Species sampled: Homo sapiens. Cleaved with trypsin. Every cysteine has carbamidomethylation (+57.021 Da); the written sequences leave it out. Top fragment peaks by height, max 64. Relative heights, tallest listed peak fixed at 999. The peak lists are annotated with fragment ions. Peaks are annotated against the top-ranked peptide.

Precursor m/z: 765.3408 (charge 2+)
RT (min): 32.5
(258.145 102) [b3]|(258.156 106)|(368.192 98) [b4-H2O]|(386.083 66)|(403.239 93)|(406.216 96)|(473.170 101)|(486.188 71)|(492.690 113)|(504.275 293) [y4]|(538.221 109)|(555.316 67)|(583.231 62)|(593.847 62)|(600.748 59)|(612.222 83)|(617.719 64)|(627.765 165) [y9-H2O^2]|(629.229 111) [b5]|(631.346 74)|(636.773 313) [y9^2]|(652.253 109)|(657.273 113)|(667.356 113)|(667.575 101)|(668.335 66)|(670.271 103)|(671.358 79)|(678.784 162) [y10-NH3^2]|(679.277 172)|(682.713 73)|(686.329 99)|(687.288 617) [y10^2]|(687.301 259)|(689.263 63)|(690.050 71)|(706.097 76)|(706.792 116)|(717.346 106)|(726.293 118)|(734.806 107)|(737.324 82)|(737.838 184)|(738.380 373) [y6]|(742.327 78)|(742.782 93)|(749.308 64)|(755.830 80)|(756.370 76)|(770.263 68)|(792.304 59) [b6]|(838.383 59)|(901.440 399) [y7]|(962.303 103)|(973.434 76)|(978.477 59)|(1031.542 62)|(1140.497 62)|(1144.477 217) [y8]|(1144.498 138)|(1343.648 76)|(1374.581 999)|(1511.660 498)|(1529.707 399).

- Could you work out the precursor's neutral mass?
  1528.667 Da. Working: subtract the proton mass 1.00728 from the m/z, then multiply by 2.

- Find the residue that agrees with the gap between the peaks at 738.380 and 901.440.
  The gap amounts to 163.060; the matching residue is tyrosine (Y) at residue mass 163.063.

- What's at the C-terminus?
  Arginine (R)

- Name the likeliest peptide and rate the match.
  GVTQY[+79.9663]YAYVTER
Confidence: 99%

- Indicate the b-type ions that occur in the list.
  b3, b5 and b6.